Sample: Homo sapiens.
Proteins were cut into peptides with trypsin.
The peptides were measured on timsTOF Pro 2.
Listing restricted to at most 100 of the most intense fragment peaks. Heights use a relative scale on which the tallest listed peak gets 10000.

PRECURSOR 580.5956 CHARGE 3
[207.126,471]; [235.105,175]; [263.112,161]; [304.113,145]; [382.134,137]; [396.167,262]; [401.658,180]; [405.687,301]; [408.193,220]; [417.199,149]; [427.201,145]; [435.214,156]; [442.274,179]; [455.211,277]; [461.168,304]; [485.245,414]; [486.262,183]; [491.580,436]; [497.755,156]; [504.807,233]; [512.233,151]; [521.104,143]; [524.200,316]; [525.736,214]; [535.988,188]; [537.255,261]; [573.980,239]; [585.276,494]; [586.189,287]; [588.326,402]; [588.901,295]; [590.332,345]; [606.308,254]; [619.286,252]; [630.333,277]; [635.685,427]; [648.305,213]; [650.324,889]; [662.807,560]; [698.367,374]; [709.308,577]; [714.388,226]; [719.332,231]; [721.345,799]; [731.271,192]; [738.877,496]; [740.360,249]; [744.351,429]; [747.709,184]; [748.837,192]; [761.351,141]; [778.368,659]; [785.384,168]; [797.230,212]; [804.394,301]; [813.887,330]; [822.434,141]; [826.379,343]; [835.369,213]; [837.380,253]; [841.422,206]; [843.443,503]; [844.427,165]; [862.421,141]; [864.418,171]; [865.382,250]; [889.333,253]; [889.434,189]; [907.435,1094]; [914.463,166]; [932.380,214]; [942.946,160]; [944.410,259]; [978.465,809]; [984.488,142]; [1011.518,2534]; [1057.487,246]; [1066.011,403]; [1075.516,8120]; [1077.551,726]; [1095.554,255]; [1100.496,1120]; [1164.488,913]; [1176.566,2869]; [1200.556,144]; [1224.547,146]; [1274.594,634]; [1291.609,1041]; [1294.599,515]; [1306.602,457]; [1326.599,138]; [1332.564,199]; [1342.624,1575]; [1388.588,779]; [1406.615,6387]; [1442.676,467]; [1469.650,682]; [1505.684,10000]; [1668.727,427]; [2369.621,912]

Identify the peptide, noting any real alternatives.
AYVDDTPAEQM(+15.99)KAER
ID confidence: firm, 99%

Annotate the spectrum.
y13 (1505.684), y9 (1075.516), y12 (1406.615), y10 (1176.566), y9-64 (1011.518), y12-64 (1342.624), y7 (907.435), y11 (1291.609), y5 (650.324), y8 (978.465), y12-18 (1388.588), y13-18^2 (744.351), y14 (1668.727), y14-17^2 (826.379), b9-18 (944.410), y6-64 (714.388), y7-18 (889.434), y4-17 (486.262), b2 (235.105), y8-64 (914.463), y6-17 (761.351)

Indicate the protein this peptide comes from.
Bifunctional glutamate/proline--tRNA ligase (EPRS1, P07814), residues 289 to 303.

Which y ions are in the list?
y5, y7, y8, y9, y10, y11, y12, y13 and y14.

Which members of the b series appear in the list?
b2.